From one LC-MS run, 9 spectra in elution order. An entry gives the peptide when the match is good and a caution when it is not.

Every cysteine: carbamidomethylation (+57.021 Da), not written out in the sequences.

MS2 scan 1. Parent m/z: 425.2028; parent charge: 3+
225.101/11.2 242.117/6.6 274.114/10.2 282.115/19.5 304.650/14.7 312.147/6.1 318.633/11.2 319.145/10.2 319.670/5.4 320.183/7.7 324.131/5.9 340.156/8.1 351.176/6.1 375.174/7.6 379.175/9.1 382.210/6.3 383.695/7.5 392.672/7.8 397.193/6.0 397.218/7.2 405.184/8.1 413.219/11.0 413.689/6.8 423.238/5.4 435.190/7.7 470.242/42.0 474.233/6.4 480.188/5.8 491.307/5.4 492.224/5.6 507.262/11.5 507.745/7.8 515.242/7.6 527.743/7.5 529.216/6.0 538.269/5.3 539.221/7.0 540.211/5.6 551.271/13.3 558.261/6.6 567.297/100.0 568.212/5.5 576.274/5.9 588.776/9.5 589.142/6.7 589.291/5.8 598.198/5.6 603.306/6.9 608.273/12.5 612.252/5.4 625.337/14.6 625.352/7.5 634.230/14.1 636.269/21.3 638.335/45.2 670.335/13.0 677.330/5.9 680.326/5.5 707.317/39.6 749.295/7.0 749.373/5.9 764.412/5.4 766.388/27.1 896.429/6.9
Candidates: {"PSGHEGAAPGHTR": "firm, 99%"}
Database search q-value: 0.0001
Neutral mass: 1272.587 Da
Assigned peaks:
413.219 y3
470.242 y4
567.297 y5
638.335 y6
319.670 y6^2+
766.388 y8
383.695 y8^2+
588.776 y12^2+
242.117 b3
379.175 b4
636.269 b7
318.633 b7^2+
707.317 b8
749.373 y8-NH3
507.745 y10-H2O^2+
274.114 b6-H2O^2+
351.176 a4
608.273 a7
282.115 SGH internal
324.131 GHE internal

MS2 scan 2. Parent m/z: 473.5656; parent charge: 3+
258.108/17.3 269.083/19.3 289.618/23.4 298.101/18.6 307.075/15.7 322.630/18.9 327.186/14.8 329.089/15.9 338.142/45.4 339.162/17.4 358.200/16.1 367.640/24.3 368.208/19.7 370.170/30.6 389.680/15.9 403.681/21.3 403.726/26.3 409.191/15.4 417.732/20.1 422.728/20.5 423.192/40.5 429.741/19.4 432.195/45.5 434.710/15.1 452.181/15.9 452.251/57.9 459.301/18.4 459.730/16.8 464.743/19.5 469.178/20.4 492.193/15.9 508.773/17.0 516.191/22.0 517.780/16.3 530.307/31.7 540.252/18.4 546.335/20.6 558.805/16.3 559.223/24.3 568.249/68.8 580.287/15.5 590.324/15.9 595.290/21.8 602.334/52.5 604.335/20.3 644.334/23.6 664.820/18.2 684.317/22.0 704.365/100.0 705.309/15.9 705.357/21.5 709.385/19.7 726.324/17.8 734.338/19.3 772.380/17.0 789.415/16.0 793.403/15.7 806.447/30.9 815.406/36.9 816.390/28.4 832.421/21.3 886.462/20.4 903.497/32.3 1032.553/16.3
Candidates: unidentified
Neutral mass: 1417.675 Da

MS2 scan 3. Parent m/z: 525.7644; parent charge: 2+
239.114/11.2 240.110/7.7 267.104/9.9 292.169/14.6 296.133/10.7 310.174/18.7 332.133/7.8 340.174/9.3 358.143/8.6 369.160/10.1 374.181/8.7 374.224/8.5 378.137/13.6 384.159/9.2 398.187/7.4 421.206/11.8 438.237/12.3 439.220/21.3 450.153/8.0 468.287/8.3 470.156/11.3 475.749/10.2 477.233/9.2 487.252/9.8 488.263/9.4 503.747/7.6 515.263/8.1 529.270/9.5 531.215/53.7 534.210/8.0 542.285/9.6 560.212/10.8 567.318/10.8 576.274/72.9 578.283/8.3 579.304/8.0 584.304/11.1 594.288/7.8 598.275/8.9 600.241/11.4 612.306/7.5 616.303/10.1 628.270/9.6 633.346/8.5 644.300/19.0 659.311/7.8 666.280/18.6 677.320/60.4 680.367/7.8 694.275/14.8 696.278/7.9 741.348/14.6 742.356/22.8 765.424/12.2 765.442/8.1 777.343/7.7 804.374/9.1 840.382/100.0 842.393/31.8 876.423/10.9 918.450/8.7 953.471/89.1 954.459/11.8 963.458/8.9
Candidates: {"PLYTHEYK": "firm, 99%"}
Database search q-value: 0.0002
Neutral mass: 1049.514 Da
Assigned peaks:
310.174 y2
439.220 y3
576.274 y4
677.320 y5
840.382 y6
953.471 y7
477.233 y7^2+
612.306 b5
741.348 b6
421.206 y3-H2O
659.311 y5-H2O
594.288 b5-H2O
239.114 TH internal
267.104 HE internal
531.215 YTHE internal

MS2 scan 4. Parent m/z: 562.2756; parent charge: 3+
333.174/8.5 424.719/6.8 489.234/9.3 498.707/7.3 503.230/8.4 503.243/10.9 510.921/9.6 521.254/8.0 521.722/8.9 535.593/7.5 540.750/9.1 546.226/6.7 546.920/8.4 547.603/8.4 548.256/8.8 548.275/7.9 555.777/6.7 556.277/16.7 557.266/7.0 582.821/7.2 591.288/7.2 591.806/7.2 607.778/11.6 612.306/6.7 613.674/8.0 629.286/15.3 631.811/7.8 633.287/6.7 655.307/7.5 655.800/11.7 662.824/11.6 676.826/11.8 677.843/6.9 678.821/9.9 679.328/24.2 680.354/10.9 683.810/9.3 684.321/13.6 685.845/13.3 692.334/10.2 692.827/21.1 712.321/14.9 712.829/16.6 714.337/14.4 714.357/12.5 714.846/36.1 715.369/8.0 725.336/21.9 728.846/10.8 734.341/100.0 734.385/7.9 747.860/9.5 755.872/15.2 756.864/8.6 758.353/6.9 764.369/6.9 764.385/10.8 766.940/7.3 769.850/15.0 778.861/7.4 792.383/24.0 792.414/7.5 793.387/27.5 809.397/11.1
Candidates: {"TGVAVNKPAEFTVDAK + a calcium ion in place of two protons (+37.947 Da) (site open)": "good, 90%"}
Neutral mass: 1683.805 Da
Assigned peaks:
333.174 y3
680.354 y6
629.286 y11^2+
678.821 y12^2+
714.337 y13^2+
792.383 y15^2+
503.230 b10^2+
676.826 b13^2+
734.341 b14^2+
769.850 b15^2+
725.336 b14-H2O^2+
556.277 p-H2O^3+

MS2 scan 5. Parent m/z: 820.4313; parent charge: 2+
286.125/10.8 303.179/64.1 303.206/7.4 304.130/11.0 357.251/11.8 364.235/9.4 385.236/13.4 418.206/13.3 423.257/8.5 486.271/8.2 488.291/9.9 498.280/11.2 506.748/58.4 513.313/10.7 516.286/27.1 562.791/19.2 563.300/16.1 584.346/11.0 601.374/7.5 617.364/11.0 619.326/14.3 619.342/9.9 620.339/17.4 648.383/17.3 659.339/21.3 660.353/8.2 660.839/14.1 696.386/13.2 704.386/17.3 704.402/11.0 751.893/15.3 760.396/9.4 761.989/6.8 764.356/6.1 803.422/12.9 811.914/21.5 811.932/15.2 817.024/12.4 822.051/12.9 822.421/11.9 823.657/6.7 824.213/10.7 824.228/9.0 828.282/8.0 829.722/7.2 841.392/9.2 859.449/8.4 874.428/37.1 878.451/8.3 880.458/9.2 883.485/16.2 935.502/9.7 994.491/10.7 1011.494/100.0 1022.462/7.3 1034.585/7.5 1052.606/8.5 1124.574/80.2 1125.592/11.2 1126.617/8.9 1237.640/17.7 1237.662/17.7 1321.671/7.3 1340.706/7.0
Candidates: {"MTAVLLHNTQLDQR": "firm, 99%"}
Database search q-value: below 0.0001
Neutral mass: 1638.848 Da
Assigned peaks:
303.179 y2
418.206 y3
659.339 y5
760.396 y6
874.428 y7
1011.494 y8
1124.574 y9
562.791 y9^2+
1237.662 y10
619.342 y10^2+
704.386 y12^2+
304.130 b3
516.286 b5
880.458 b8
286.125 b3-H2O
498.280 b5-H2O
660.353 b12-H2O^2+
660.839 b12-NH3^2+
488.291 a5
811.914 p-NH3^2+
364.235 LLH internal

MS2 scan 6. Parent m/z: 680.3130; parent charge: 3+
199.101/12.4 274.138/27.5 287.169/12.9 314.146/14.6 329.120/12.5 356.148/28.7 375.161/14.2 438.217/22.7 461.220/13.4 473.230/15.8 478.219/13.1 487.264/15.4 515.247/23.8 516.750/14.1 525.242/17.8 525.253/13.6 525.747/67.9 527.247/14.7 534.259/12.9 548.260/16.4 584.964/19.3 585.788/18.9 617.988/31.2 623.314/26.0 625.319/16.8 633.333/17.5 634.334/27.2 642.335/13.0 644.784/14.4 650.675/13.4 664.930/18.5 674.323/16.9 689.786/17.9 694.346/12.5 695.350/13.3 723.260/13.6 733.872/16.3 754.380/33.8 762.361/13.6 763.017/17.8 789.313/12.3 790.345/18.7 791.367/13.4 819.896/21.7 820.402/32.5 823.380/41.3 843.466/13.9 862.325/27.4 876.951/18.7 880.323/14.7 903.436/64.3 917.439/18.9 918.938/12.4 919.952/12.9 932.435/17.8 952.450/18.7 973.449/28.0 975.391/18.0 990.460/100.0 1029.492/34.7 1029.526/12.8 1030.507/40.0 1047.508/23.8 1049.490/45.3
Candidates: {"DSGYRPNLSPEEAYDLGR": "good, 90%"}
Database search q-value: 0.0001
Neutral mass: 2037.917 Da
Assigned peaks:
623.314 y5
694.346 y6
823.380 y7
952.450 y8
1049.490 y9
525.253 y9^2+
625.319 y11^2+
918.938 y16^2+
790.345 b7
903.436 b8
990.460 b9
973.449 b9-NH3
674.323 p-H2O^3+

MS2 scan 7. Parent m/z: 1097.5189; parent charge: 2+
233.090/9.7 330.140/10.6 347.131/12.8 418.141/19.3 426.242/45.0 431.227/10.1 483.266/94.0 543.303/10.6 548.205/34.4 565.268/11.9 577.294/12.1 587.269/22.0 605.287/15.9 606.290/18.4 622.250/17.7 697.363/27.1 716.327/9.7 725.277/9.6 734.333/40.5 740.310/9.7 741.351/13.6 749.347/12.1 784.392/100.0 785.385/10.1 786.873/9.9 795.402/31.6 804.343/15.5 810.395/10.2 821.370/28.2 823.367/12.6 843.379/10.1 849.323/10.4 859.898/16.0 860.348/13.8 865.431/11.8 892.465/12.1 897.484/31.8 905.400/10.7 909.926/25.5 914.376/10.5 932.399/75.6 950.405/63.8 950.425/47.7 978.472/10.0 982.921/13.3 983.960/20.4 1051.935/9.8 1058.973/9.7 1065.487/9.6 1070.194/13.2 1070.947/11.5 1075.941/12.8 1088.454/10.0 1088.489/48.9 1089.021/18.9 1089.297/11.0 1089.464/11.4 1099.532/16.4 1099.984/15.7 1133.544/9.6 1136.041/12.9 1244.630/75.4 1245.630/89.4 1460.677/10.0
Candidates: {"LDFTQESEPSYISDVGPPGR": "firm, 99%"}
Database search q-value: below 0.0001
Neutral mass: 2193.023 Da
Assigned peaks:
426.242 y4
483.266 y5
697.363 y7
784.392 y8
897.484 y9
1244.630 y12
1460.677 y14
909.926 y17^2+
605.287 b5
734.333 b6
821.370 b7
950.405 b8
786.873 y15-NH3^2+
716.327 b6-H2O
804.343 b7-NH3
932.399 b8-H2O
577.294 a5
1089.021 p-NH3^2+
1245.630 y12 isotope

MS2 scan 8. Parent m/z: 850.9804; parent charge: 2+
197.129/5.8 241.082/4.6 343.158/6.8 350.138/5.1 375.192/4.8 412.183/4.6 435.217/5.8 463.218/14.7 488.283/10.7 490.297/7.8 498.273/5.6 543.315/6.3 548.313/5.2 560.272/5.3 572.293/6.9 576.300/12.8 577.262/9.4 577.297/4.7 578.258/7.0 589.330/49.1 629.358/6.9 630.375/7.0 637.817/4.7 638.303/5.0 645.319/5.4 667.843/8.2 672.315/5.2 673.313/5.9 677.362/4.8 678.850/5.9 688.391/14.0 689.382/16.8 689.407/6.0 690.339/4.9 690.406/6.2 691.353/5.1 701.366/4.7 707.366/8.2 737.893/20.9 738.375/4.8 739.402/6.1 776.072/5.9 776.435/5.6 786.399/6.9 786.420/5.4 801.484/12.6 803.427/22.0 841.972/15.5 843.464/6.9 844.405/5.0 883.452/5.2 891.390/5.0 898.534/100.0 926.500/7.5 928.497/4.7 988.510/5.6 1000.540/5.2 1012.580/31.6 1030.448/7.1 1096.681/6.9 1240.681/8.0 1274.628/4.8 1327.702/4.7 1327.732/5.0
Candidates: {"ILFSDLNPLVTLGGNK": "firm, 99%"}
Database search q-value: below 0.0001
Neutral mass: 1699.946 Da
Assigned peaks:
375.192 y4
488.283 y5
589.330 y6
688.391 y7
801.484 y8
898.534 y9
1012.580 y10
1240.681 y12
1327.732 y13
737.893 y14^2+
576.300 b5
689.382 b6
803.427 b7
572.293 y6-NH3
498.273 y10-NH3^2+
786.399 b7-NH3
883.452 b8-NH3
841.972 p-H2O^2+
343.158 DLN internal
463.218 LFSD internal

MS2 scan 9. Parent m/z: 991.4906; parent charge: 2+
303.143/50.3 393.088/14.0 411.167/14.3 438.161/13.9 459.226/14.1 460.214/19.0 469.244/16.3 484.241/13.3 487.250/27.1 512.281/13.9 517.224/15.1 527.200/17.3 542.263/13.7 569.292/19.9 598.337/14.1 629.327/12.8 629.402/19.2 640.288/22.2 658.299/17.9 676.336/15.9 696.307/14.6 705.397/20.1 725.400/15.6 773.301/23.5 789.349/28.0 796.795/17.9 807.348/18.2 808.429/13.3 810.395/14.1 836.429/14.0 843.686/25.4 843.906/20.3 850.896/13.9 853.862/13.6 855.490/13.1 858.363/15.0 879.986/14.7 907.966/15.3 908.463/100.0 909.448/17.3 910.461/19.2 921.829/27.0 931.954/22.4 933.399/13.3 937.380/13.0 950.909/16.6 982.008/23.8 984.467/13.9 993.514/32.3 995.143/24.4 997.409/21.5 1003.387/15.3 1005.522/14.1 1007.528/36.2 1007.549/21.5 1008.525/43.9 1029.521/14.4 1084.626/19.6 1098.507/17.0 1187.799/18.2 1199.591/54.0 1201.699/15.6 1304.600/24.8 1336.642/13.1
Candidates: {"GSAEAELMSVVPVFYVFH": "fair, 70%"}
Neutral mass: 1980.967 Da
Assigned peaks:
303.143 y2
908.463 y7
1007.528 y8
658.299 b7
789.349 b8
910.461 y16-H2O^2+
527.200 b6-H2O
640.288 b7-H2O
858.363 b9-H2O
1008.525 y8 isotope

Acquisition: Origin (species): Homo sapiens. The sample: material: esophagogastric junction tissue. The proteins had been digested by trypsin. Instrument for these spectra: autoflex.